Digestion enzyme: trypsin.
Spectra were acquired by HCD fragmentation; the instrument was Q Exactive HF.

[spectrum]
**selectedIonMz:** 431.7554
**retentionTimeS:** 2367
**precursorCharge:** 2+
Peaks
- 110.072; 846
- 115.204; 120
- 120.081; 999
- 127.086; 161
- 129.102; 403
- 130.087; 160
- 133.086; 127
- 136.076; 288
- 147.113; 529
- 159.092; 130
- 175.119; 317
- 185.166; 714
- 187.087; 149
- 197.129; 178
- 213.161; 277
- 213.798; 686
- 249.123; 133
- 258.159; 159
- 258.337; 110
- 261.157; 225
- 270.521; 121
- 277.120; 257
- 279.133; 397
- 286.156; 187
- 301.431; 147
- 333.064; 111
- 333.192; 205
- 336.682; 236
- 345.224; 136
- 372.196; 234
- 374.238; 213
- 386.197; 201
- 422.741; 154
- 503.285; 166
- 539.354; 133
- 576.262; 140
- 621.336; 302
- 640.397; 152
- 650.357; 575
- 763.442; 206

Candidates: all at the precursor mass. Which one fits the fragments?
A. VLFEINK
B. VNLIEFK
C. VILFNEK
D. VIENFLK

A, sequence VLFEINK. Matched ions (b and y): 7 for A, 2 for B, 4 for C and 5 for D.

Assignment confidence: very high
Fragment annotation: 120.081 -> F immonium; 129.102 -> y1-H2O; 130.087 -> y1-NH3; 147.113 -> y1; 185.166 -> a2; 213.161 -> b2; 261.157 -> y2; 374.238 -> y3; 503.285 -> y4; 650.357 -> y5; 763.442 -> y6